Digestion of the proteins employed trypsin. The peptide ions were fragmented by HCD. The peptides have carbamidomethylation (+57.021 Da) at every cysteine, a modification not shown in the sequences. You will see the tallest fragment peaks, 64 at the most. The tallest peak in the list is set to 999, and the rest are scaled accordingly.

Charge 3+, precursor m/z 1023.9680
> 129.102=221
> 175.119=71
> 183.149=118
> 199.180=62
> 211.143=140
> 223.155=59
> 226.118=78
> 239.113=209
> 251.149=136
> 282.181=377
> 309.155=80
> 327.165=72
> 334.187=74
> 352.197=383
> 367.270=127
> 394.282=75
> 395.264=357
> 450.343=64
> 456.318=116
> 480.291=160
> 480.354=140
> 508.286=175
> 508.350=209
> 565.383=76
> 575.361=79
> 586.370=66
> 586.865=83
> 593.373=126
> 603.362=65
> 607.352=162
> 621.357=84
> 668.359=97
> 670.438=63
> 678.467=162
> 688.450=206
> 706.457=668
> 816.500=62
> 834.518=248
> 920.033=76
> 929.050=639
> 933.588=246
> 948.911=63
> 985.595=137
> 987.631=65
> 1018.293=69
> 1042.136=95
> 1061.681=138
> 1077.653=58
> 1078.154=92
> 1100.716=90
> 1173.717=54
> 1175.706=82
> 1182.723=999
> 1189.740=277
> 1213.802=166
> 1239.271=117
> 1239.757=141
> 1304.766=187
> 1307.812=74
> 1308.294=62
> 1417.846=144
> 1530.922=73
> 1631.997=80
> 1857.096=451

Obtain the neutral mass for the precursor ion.
3068.882 Da; that is (m/z − 1.00728) times 3.

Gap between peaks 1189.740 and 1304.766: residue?
Observed 115.026, residue mass 115.027, matched to aspartate (D).

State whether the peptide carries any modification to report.
No reportable modification.

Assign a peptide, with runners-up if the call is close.
* LLKTHLPLALLPQTLLDQKVKVVYVAR	0.99

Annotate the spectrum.
175.12: y(1)
508.29: y(4)
607.35: y(5)
834.52: y(7)
933.59: y(8)
1061.68: y(9)
1189.74: y(10)
1304.77: y(11)
1417.85: y(12)
1530.92: y(13)
1632.00: y(14)
816.50: y(14)²⁺
1857.10: y(16)
929.05: y(16)²⁺
985.60: y(17)²⁺
1042.14: y(18)²⁺
1077.65: y(19)²⁺
1239.27: y(22)²⁺
456.32: b(4)
593.37: b(5)
706.46: b(6)
987.63: b(9)
1100.72: b(10)
1213.80: b(11)
1182.72: b(21)²⁺
586.87: y(10)-NH3²⁺
920.03: y(16)-H2O²⁺
575.36: b(5)-H2O
688.45: b(6)-H2O
1173.72: b(21)-H2O²⁺
199.18: a(2)
565.38: a(5)
678.47: a(6)
1018.29: parent-NH3³⁺
183.15: LP-CO internal
211.14: LP internal
223.16: HL-CO internal
226.12: PQ internal
239.11: TH internal
251.15: HL internal
282.18: PLA internal
309.16: PQT-H2O internal
327.17: PQT internal
334.19: THL-H2O internal
352.20: THL internal
395.26: LPLA internal
480.29: LKTH internal
508.35: PLALL internal
668.36: PQTLLD internal
1078.15: y(19)²⁺ 13C

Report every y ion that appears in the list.
y1, y4, y5, y7, y8, y9, y10, y11, y12, y13, y14, y16, y17, y18, y19 and y22.

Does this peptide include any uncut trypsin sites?
3, C-terminal to K3, K19 and K21.

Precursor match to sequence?
We calculate m/z 1023.9687, so the error is -0.7 ppm.